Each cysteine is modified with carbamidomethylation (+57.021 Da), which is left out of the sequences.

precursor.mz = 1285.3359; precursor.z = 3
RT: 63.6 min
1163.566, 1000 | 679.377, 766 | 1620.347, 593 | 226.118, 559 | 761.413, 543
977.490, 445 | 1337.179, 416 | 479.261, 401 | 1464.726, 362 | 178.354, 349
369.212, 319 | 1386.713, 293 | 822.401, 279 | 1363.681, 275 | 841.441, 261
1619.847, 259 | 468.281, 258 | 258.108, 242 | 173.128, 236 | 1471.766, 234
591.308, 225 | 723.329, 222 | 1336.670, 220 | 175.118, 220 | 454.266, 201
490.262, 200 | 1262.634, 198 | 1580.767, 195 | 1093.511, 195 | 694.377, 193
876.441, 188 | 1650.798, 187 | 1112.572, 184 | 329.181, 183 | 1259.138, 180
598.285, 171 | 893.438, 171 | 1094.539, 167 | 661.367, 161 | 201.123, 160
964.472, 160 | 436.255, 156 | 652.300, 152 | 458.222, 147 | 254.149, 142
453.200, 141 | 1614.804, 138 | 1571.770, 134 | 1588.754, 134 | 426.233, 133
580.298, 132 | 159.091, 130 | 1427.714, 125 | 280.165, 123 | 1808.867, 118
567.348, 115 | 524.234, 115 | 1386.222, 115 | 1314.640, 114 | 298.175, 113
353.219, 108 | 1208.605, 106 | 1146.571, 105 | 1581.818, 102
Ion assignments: 173.128 = a2, 201.123 = b2, 280.165 = PSL-H2O internal, 298.175 = PSL internal, 329.181 = b3, 369.212 = APSL internal, 458.222 = b4, 468.281 = PSLAV internal, 567.348 = PSLAVV internal, 580.298 = y5-NH3, 598.285 = b6-H2O, 694.377 = y6, 841.441 = y7, 1094.539 = y19(2+), 1112.572 = y9, 1314.640 = y11, 1336.670 = y25(2+), 1337.179 = y25(2+) isotope, 1386.222 = y26(2+), 1386.713 = y26(2+) isotope, 1427.714 = y12, 1619.847 = y31(2+), 1620.347 = y31(2+) isotope
Interpretation: SLQESAPSLAVVGVTGAVGQEFLSVLSDRDFPYSSIK - 0.90
Modified residues: none
Formula: C172H273N43O57
Precursor mass error: +1.9 ppm
Explained intensity: 33%
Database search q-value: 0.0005
Precursor neutral mass: 3852.986 Da
Termini: one end was not made by the enzyme
Order not shown by the fragments: S1-L2, S5-A6, P7-V11, G13-V18, G19-V25, S27-D28, R29-D30, P32-K37

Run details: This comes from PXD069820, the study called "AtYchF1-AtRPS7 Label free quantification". The material is from Arabidopsis thaliana. The sample: material: whole seedlings; time: 11 days old. Enzyme used for proteolysis: trypsin. For these measurements the instrument was Orbitrap Fusion Lumos and fragmentation was done by HCD.